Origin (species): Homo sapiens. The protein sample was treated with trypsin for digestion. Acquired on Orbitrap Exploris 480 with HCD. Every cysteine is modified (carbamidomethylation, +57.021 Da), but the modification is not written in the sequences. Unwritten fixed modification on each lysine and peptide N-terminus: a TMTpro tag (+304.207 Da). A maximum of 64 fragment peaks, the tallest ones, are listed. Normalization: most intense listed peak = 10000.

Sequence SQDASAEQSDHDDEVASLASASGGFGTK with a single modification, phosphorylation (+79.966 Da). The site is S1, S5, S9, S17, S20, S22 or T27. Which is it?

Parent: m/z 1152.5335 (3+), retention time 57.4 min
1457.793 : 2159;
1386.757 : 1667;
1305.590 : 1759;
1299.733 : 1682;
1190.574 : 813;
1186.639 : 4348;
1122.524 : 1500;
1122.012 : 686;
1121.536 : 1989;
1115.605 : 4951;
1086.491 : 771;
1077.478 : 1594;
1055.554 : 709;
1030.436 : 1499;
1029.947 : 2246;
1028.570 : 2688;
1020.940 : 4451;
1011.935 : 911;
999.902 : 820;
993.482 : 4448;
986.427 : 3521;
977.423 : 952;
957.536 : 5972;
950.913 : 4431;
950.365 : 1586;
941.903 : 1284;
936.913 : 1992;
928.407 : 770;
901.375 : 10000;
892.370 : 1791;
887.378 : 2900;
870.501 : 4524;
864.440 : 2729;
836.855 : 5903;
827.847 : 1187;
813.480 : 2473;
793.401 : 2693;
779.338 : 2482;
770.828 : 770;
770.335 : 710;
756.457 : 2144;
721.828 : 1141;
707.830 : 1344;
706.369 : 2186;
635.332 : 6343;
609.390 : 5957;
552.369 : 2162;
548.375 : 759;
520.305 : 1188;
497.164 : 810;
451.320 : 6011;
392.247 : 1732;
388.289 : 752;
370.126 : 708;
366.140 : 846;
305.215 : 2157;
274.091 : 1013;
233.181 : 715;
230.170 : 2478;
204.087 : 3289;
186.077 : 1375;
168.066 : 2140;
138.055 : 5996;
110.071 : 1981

The site is S9, that is, SQDASAEQS(ph)DHDDEVASLASASGGFGTK. Compatible with b5 at 793.401, b6 at 864.440 and b7 at 993.482: S9. Not compatible: S5. Localization to S9 is in line with b3 at 635.332, b6 at 864.440 and b7 at 993.482; localization to S1 is not. S9 fits b14 2+ at 950.365, y12 at 1386.757 and y13 at 1457.793; the alternative, S17, fails to.

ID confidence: 99%
Interpreted peaks:
451.320,y1
552.369,y2
609.390,y3
756.457,y4
813.480,y5
870.501,y6
957.536,y7
1028.570,y8
1115.605,y9
1186.639,y10
1299.733,y11
1386.757,y12
1457.793,y13
392.247,b1
520.305,b2
635.332,b3
706.369,b4
793.401,b5
864.440,b6
993.482,b7
1121.536,b8
950.365,b14 2+
999.902,b15 2+
1305.590,b10-H3PO4
721.828,b11-H3PO4 2+
779.338,b12-H3PO4 2+
836.855,b13-H3PO4 2+
901.375,b14-H3PO4 2+
950.913,b15-H3PO4 2+
986.427,b16-H3PO4 2+
1029.947,b17-H3PO4 2+
1086.491,b18-H3PO4 2+
1122.012,b19-H3PO4 2+
497.164,internal HDDE
110.071,H immonium
305.215,cleaved tag